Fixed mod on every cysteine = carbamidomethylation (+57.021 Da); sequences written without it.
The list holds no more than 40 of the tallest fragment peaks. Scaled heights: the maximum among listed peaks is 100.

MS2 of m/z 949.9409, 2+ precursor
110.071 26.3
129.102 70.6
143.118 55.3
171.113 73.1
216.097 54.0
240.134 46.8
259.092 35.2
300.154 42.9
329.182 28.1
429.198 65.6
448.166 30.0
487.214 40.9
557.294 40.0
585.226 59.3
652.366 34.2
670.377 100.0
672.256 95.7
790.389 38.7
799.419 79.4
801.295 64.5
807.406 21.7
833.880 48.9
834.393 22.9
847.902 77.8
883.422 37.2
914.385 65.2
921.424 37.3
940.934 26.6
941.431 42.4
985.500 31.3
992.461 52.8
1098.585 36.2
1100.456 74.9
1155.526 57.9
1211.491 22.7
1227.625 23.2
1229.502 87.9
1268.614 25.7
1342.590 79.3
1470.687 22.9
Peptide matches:
#1 AVEEKIEWLESHQDAD [very strong, 99%]
Chemical formula: C82H123N21O31; Precursor mass error: -1.1 ppm; Intensity explained: 74%; Cleavages seen: 14 of 15; Source protein: Endoplasmic reticulum chaperone BiP (HSPA5, P11021); Measured neutral mass: 1897.867 Da; Order taken from the database: A1-V2
Annotation:
110.071 26.3 <imm H>
129.102 70.6 <unassigned>
143.118 55.3 <a2>
171.113 73.1 <b2>
216.097 54.0 <unassigned>
240.134 46.8 <unassigned>
259.092 35.2 <int(EE)>
300.154 42.9 <b3>
329.182 28.1 <unassigned>
429.198 65.6 <b4>
448.166 30.0 <y4>
487.214 40.9 <unassigned>
557.294 40.0 <b5>
585.226 59.3 <y5>
652.366 34.2 <b6-18>
670.377 100.0 <b6>
672.256 95.7 <y6>
790.389 38.7 <b13(2+)>
799.419 79.4 <b7>
801.295 64.5 <y7>
807.406 21.7 <unassigned>
833.880 48.9 <unassigned>
834.393 22.9 <unassigned>
847.902 77.8 <b14(2+)>
883.422 37.2 <b15(2+)>
914.385 65.2 <y8>
921.424 37.3 <unassigned>
940.934 26.6 <prec-18(2+)>
941.431 42.4 <prec-17(2+)>
985.500 31.3 <b8>
992.461 52.8 <unassigned>
1098.585 36.2 <b9>
1100.456 74.9 <y9>
1155.526 57.9 <unassigned>
1211.491 22.7 <y10-18>
1227.625 23.2 <b10>
1229.502 87.9 <y10>
1268.614 25.7 <unassigned>
1342.590 79.3 <y11>
1470.687 22.9 <y12>

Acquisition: Organism(s): Homo sapiens. Note that fragmentation was by HCD.